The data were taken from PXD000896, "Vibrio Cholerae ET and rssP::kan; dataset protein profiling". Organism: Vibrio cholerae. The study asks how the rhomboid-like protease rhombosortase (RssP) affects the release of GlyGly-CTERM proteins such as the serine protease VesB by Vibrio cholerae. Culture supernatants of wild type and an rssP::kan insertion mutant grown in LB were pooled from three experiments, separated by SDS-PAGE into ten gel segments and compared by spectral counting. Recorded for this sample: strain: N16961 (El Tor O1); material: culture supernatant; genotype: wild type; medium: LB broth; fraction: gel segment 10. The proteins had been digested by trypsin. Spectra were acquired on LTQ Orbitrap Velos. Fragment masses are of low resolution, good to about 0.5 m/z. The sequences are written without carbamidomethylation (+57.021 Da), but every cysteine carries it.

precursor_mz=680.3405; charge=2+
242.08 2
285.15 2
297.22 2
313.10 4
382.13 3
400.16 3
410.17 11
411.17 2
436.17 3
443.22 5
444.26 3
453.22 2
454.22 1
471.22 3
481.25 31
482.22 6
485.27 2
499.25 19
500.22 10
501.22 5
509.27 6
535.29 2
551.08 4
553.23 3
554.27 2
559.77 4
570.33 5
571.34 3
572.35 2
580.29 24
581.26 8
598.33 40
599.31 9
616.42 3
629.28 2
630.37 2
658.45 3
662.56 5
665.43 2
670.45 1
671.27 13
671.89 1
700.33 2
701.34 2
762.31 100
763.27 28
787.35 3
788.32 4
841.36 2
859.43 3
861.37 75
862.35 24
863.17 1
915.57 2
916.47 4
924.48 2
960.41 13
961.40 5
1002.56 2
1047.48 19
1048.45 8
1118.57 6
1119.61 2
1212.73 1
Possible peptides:
1) AGIASVVPNDSSDK | secure, 99%
Molecular formula: C56H94N16O23
Calculated monoisotopic mass: 1358.6678 Da
Precursor error: -1.0 ppm
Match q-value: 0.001
Source protein: Outer membrane protein W (ompW, P17266)
Location: 31-44
Order not shown by the fragments: A1-G2, P8-D10, S11-K14
Annotated peaks: 436.17 = y4; 762.31 = y7; 861.37 = y8; 960.41 = y9; 1047.48 = y10; 1118.57 = y11; 559.77 = y11 2+; 616.42 = y12 2+; 242.08 = b3; 313.10 = b4; 400.16 = b5; 499.25 = b6; 598.33 = b7; 924.48 = b10; 580.29 = b7-H2O; 471.22 = a6; 570.33 = a7; 671.27 = p-H2O 2+; 581.26 = b7-H2O iso1; 599.31 = b7 iso1; 763.27 = y7 iso1; 862.35 = y8 iso1; 961.40 = y9 iso1; 1048.45 = y10 iso1; 1119.61 = y11 iso1